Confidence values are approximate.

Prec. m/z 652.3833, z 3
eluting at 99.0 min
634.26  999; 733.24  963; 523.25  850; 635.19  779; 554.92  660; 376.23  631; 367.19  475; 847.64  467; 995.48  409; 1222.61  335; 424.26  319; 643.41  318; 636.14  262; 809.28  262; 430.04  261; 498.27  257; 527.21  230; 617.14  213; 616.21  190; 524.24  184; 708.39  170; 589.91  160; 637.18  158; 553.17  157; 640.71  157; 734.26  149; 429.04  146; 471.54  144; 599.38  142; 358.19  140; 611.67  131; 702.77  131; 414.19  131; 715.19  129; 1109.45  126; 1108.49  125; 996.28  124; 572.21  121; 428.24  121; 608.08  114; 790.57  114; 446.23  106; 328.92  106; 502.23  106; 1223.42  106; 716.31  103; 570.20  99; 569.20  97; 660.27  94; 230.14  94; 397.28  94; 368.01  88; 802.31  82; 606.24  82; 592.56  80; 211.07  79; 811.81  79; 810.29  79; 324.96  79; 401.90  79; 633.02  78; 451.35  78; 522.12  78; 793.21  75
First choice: (tmt)-VFFWWLNPLFK(tmt) (99%)
Modifications: a TMT 6/10/11-plex tag on the N-terminus and a TMT 6/10/11-plex tag on K11
Chemical formula: C97[13C]8H145N17[15N]2O17
Calculated mass: 1954.1275 Da
Share of listed intensity explained: 48%
Cleavages seen: 7 of 10
Protein's organism: Homo sapiens
Stretches of unproven order: V1-W4
Peak identities:
mz,ion
358.19,y1-18
367.19,y4^2+
376.23,y1
424.26,y5^2+
498.27,b5^2+
523.25,y2
524.24,y2 iso1
554.92,b6^2+
611.67,b7^2+
660.27,b8^2+
733.24,y4
734.26,y4 iso1
790.57,b10^2+
809.28,b4
810.29,b4 iso1
847.64,y5
995.48,b5
1108.49,b6
1222.61,b7
1223.42,b7 iso1

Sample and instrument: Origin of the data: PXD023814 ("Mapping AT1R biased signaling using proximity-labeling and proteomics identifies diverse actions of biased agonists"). The sample was sourced from Homo sapiens. Conditions of this sample: material: cells (streptavidin-enriched proximity-labeled proteins); genotype: doxycycline-inducible AT1R-APEX overexpression; extract: biotin-streptavidin enrichment; method: TMT multiplexed labeling, Orbitrap. Proteins were cut into peptides with trypsin. Which fragmentation method? CID. Fragment masses are of low resolution, good to about 0.5 m/z.